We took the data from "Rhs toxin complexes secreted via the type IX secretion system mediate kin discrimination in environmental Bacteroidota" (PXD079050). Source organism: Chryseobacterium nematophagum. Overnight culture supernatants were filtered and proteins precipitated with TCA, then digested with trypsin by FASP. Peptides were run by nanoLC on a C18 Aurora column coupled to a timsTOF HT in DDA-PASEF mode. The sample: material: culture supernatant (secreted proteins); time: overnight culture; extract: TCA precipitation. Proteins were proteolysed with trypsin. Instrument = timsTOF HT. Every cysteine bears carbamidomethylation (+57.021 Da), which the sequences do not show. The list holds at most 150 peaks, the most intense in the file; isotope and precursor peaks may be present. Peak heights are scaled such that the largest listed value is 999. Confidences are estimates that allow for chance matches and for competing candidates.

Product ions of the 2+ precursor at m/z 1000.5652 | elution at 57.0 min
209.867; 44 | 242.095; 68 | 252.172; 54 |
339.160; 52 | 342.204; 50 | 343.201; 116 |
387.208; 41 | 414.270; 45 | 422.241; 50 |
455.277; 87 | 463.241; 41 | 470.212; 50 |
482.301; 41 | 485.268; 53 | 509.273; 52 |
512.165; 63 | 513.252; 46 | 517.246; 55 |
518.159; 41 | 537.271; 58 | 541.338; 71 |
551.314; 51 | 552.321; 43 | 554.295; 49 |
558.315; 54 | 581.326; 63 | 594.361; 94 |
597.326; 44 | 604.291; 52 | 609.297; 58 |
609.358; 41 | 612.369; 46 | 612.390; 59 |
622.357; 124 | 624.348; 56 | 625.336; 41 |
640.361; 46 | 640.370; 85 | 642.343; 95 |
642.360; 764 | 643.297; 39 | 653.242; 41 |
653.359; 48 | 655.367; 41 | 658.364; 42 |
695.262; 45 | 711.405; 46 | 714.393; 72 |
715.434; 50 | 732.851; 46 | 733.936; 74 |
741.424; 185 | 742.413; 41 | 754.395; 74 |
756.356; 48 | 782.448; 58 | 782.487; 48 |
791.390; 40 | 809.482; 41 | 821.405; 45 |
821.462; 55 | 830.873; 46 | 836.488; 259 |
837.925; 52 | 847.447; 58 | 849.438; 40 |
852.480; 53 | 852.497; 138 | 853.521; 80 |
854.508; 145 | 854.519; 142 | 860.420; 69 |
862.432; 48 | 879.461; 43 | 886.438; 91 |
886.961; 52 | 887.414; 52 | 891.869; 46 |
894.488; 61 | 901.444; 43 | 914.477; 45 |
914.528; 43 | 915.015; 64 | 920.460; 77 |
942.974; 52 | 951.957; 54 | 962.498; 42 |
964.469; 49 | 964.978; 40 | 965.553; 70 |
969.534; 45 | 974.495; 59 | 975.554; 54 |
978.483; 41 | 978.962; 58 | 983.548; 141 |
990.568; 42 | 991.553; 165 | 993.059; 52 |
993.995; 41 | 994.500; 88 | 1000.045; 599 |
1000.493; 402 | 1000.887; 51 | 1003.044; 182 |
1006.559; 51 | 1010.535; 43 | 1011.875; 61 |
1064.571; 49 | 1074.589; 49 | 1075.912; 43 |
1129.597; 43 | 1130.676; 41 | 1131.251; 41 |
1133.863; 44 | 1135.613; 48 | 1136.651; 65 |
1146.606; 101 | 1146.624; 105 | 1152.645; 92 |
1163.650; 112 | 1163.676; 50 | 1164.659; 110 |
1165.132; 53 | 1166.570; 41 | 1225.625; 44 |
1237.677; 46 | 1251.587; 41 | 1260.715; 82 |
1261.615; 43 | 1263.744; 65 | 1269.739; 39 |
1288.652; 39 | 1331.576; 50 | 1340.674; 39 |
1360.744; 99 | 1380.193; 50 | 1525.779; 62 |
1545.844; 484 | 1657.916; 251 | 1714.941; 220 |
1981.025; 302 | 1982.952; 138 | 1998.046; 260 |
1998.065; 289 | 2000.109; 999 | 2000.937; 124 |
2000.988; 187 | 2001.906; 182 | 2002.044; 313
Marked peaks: y6 (642.360); y9 (983.548); y10 (1146.624); y12 (1360.744); y15 (1657.916); y16 (1714.941); y17++ (914.528); b4 (343.201); b7 (640.370); b8 (741.424); b9 (854.508); b11 (1146.606); y6-H2O (624.348); y6-NH3 (625.336); y9-H2O (965.553); y10-NH3 (1129.597); b5-H2O (422.241); b7-H2O (622.357); b9-H2O (836.488); p-H2O++ (991.553); p (2000.109); internal EIV (342.204)
Proposed peptides:
- ATIGPTVTLYEIVPEAGIR, strong
Modified residues: none
Cleavages seen: 9 of 18
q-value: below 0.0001
Precursor neutral mass: 1999.116 Da
Order not shown by the fragments: A1-T2, P5-V7, I12-V13, P14-R19